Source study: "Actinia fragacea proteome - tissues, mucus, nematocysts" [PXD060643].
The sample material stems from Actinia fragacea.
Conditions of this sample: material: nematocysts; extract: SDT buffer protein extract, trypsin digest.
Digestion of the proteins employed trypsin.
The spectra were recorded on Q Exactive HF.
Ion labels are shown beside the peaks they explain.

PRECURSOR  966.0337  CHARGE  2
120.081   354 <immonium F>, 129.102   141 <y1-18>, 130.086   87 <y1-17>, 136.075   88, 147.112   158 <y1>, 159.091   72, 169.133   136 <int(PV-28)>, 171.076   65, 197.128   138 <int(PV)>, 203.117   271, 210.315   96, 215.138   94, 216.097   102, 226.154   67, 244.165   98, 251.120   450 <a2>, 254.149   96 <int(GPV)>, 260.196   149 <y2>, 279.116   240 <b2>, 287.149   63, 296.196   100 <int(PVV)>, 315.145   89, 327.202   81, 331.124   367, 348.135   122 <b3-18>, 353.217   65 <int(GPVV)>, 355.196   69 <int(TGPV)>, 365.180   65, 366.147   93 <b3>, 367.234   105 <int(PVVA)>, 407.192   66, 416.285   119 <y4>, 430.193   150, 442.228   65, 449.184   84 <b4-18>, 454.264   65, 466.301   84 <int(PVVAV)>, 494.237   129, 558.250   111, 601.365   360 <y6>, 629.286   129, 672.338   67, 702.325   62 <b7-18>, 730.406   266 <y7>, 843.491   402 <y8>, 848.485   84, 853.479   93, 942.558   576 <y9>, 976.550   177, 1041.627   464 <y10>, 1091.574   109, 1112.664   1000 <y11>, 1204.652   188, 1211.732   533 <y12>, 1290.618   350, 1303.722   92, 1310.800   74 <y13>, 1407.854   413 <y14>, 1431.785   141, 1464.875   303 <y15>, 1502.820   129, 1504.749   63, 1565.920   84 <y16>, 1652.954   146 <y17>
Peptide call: FMSTGPVVAVVLEGQGVIK
Certainty: almost certain, 99%
Alternatives: none in contention
Calculated mass: 1930.0598 Da | Share of listed intensity explained: 66% | Bonds covered: 15 of 18 | Neutral mass: 1930.053 Da | Order not shown by the fragments: F1-M2, G14-Q15, G16-V17